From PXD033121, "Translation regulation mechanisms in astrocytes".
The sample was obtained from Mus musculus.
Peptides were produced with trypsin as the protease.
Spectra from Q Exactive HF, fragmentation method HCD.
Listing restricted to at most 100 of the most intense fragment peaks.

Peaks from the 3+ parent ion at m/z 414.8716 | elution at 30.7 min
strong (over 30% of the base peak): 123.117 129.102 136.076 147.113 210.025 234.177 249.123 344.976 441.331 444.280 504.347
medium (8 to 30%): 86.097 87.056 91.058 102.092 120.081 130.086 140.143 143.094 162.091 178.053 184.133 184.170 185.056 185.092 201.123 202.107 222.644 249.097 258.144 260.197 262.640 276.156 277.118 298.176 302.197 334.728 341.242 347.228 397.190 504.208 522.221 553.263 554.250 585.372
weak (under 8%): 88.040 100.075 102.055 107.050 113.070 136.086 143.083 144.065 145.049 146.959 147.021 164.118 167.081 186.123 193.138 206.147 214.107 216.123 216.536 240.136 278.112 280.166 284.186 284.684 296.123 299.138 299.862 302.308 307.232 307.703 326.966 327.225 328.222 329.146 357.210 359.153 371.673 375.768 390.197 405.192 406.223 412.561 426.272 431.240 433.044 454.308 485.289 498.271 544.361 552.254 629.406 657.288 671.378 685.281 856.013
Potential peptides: {"DDKYYNPSLK": "99%"}
Theoretical neutral mass: 1241.5928 Da
Mass error: +0.1 ppm
Explained intensity: 26%
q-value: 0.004
Taxon: Mus musculus
Precursor neutral mass: 1241.593 Da
Termini: one end was not made by the enzyme
Peak annotations:
m/z 147.113: y1+
m/z 260.197: y2+
m/z 347.228: y3+
m/z 444.280: y4+
m/z 222.644: y4++
m/z 359.153: b3+
m/z 522.221: b4+
m/z 685.281: b5+
m/z 129.102: y1-H2O+
m/z 130.086: y1-NH3+
m/z 426.272: y4-H2O+
m/z 504.208: b4-H2O+
m/z 88.040: a1+
m/z 657.288: a5+
m/z 280.166: internal PSL-H2O
m/z 298.176: internal PSL
m/z 86.097: Imm-L/I
m/z 87.056: Imm-N
m/z 136.076: Imm-Y